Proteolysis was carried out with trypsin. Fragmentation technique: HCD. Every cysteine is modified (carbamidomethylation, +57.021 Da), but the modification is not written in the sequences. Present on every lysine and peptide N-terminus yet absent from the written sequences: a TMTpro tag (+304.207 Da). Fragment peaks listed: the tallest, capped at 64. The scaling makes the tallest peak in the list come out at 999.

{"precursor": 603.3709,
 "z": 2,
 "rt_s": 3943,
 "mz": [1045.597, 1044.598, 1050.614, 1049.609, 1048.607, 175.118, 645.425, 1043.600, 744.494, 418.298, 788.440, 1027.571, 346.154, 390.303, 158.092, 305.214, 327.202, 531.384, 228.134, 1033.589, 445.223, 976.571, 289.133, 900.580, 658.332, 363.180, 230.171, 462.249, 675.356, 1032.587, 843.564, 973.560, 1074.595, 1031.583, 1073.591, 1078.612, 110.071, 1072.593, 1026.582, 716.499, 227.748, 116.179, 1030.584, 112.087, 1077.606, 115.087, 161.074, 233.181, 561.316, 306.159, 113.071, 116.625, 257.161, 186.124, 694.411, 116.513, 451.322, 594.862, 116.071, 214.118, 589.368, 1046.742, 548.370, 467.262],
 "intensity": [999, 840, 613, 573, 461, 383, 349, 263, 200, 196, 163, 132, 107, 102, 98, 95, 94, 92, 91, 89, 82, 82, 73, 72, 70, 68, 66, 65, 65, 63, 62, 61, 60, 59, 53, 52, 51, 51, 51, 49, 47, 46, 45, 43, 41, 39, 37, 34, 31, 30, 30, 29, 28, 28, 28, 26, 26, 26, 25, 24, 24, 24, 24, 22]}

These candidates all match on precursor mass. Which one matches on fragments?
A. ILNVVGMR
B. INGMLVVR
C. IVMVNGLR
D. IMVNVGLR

Answer: A

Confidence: very strong, 99%
Peak labels:
mz,ion
112.087,immonium R-NH3
158.092,y1-NH3
175.118,y1
289.133,y2-NH3
305.214,whole tag
306.159,y2
327.202,internal LNV
346.154,y3-NH3
363.180,y3
390.303,a1
418.298,b1
445.223,y4-NH3
462.249,y4
531.384,b2
561.316,y5
594.862,parent-NH3^2
645.425,b3
658.332,y6-NH3
675.356,y6
716.499,a4
744.494,b4
788.440,y7
843.564,b5
900.580,b6